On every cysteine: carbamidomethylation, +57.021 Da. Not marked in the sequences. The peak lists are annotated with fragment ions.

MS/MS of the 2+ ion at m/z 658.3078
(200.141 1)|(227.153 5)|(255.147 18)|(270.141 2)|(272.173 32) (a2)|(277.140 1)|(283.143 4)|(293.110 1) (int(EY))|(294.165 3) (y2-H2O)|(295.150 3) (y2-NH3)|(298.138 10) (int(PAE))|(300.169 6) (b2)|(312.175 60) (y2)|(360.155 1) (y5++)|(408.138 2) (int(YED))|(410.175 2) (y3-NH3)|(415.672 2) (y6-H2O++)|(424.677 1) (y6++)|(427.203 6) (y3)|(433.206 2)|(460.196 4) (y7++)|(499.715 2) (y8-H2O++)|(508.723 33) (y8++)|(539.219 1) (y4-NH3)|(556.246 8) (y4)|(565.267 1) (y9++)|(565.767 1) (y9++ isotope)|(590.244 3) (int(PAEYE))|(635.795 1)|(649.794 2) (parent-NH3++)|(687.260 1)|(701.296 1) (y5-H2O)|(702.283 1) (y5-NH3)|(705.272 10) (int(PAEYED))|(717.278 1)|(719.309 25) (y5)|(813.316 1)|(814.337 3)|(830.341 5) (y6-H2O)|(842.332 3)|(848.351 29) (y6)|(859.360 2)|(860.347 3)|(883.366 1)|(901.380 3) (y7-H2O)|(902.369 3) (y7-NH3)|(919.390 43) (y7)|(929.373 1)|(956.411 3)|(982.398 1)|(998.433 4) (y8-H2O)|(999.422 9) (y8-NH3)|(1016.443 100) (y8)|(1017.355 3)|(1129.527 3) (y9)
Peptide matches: {"WLPAEYEDHR": "99%"}
PTMs: none
Elemental formula: C60H82N16O18
Calculated mass: 1314.5993 Da
Mass error: +1.3 ppm
Explained intensity: 88%
Bonds covered: 8 of 9
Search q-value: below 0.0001
From protein: Eosinophil peroxidase (Epx, P49290)
Location: 171-180
Organism: Mus musculus
Order taken from the database: H9-R10

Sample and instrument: The sample under study is from Mus musculus. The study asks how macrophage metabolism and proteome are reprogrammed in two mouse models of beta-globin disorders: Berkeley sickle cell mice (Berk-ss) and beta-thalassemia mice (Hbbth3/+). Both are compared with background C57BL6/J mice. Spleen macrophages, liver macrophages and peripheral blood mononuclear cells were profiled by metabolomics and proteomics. Proteins were cut into peptides with trypsin. Note that the instrument was timsTOF Pro 2.